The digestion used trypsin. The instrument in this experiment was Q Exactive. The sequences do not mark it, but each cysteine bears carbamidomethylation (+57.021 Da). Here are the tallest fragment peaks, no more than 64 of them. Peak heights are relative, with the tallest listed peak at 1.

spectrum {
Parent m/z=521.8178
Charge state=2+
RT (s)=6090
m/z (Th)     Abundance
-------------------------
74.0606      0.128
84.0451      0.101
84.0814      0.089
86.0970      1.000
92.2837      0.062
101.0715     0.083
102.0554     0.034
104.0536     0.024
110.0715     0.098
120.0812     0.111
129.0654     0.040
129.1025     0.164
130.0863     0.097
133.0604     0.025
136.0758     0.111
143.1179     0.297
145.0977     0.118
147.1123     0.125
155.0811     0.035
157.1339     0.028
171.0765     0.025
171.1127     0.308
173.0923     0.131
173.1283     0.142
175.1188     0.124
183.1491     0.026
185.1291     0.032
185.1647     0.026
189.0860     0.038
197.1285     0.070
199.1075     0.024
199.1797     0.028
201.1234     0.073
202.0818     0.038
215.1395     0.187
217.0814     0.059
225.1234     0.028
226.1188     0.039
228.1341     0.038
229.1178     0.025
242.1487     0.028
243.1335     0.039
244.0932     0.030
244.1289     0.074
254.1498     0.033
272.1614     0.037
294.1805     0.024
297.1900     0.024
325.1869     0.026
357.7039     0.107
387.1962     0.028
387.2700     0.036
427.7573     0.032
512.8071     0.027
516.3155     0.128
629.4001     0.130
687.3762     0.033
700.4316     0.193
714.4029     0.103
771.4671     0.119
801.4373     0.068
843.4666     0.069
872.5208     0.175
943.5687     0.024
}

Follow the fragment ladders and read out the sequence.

With m/z 521.8178 and charge 2+, the precursor has a neutral mass of 1041.621 Da.

Stepping through the y ions from the C-terminus, beginning from water plus a proton (19.018):
y1 175.1188: +156.1010 = R
y3 387.2700: +212.1512 = a gap (could be L/I + V, in either order)
y4 516.3155: +129.0455 = E
y5 629.4001: +113.0846 = L/I
y6 700.4316: +71.0315 = A
y7 771.4671: +71.0355 = A
y8 872.5208: +101.0537 = T
y9 943.5687: +71.0479 = A
The last y ion falls 99.06 short of MH+, which corresponds to V

The b series is read from the N-terminus and starts from a proton (1.007):
b2 171.1127: +170.1054 = a gap (could be A + V, or G + L/I, in either order)
b3 272.1614: +101.0487 = T

Result: VATAALE[gap 212.1512]R, incomplete where a mass is shown. I and L are not distinguished.

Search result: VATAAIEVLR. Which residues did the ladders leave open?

VL weighs 212.152, for the gap of 212.1512.
The whole peptide comes to 1041.618 Da, against 1041.621 measured.

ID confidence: good
Alternative assignments: VATAALEVLR, speculative
Fragment ions for the first candidate: immonium T = 74.0606, immonium E-18 = 84.0451, immonium L/I = 86.0970, immonium E = 102.0554, a2 = 143.1179, AT-28 internal = 145.0977, AT-18 internal = 155.0811, AI-28 internal = 157.1339, b2 = 171.1127, AT internal = 173.0923, y1 = 175.1188, AI internal = 185.1291, EV-28 internal = 201.1234, IE-28 internal = 215.1395, IE-18 internal = 225.1234, ATA-18 internal = 226.1188, EV internal = 229.1178, IE internal = 243.1335, ATA internal = 244.1289, b3-18 = 254.1498, b3 = 272.1614, b4-18 = 325.1869, y3 = 387.2700, y8-18^2+ = 427.7573, precursor-18^2+ = 512.8071, y4 = 516.3155, y5 = 629.4001, y6 = 700.4316, y7 = 771.4671, y8 = 872.5208, y9 = 943.5687